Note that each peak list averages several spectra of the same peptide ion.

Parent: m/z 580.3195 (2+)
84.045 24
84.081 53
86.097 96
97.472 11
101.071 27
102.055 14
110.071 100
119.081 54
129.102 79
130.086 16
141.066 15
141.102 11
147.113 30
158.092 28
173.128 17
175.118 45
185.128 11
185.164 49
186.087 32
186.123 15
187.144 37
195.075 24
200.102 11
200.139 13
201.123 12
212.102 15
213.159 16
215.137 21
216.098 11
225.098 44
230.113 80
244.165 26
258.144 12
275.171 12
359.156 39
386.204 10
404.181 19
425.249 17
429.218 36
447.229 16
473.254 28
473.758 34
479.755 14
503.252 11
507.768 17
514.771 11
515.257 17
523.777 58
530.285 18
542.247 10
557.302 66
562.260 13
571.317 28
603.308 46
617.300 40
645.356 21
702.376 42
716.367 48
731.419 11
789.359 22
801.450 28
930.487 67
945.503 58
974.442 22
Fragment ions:
147.11: y(1) +K
244.17: y(2) +P
645.36: y(6)
945.50: y(9) +GDK
473.25: y(9)++
523.78: y(10)++ +T
215.14: b(2) +LT
258.14: b(5)++ +GDK
129.10: y(1)-H2O
130.09: y(1)-NH3
514.77: y(10)-H2O++
515.26: y(10)-NH3++
187.14: a(2)
571.32: parent-H2O++
84.08: K-NH3 immonium
86.10: L/I immonium
Assignment: LTGDKSLNSPK
Assignment confidence: firm
Modifications: none | Molecular formula: C49H86N14O18 | Backbone bonds with an ion: 5 of 10

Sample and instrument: In terms of species, the sample is from Escherichia coli. Fragmentation used: HCD.